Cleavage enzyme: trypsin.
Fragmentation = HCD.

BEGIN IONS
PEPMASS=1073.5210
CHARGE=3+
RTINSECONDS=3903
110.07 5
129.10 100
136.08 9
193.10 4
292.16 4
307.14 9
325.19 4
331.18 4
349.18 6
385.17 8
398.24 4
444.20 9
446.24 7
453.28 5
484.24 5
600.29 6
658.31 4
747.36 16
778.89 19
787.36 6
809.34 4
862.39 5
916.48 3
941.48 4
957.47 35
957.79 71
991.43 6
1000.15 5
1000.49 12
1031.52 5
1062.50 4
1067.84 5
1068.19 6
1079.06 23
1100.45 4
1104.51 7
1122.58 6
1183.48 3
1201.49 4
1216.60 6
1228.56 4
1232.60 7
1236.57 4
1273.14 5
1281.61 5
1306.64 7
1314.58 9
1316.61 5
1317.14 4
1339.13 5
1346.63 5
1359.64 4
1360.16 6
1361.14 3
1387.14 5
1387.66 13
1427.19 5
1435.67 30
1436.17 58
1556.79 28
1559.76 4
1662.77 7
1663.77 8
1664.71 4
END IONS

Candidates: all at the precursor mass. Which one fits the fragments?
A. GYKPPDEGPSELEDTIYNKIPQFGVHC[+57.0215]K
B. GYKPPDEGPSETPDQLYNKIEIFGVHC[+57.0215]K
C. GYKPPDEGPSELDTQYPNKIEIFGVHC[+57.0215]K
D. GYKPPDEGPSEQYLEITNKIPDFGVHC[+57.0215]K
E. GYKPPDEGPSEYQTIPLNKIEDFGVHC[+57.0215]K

E fits best. Matching the b and y ions to the spectrum gives 12 for A, 12 for B, 12 for C, 13 for D and 20 for E.

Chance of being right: 0.99
Fragment ions:
110.07 → immonium H
129.10 → y1-H2O
136.08 → immonium Y
193.10 → a2
307.14 → y2
325.19 → PLN internal
331.18 → b3-H2O
349.18 → b3
444.20 → y3
446.24 → b4
453.28 → PLNK internal
600.29 → y5
658.31 → b6
747.36 → y6
778.89 → y13++
787.36 → b7
862.39 → y7
941.48 → y16-NH3++
991.43 → y8
1000.15 → y26+++
1000.49 → y26+++ isotope
1031.52 → y17++
1067.84 → parent-NH3+++
1104.51 → y9
1216.60 → y21++
1232.60 → y10
1346.63 → y11
1387.14 → y24++
1427.19 → y25-NH3++
1435.67 → y25++
1436.17 → y25++ isotope
1556.79 → y13
1662.77 → b15
1663.77 → b15 isotope